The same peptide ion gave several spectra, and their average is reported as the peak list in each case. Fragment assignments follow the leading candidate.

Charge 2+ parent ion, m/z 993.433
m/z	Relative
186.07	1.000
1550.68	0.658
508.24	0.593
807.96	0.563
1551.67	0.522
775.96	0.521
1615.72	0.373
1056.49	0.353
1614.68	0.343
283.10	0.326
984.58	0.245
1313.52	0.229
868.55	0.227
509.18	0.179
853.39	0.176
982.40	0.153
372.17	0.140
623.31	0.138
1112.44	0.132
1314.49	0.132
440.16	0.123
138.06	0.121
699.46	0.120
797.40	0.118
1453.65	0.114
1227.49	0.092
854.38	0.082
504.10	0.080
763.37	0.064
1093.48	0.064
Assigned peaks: 508.24 y4, 623.31 y5, 853.39 y7, 982.40 y8, 1313.52 y11, 1614.68 y14, 807.96 y14^2+, 372.17 b4, 1093.48 y9-H2O, 984.58 prec-H2O^2+, 854.38 y7 M+1, 1314.49 y11 M+1, 1615.72 y14 M+1
Candidate peptides:
* ADGKPGM[Oxidation]SDEEVMDFVSR | probable, 90%
Mods: oxidation on M7 | Molecular formula: C81H128N22O32S2

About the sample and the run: The sample analysed here came from Zea mays. For these spectra the fragmentation method was HCD. Fragment tolerance: 0.5 m/z.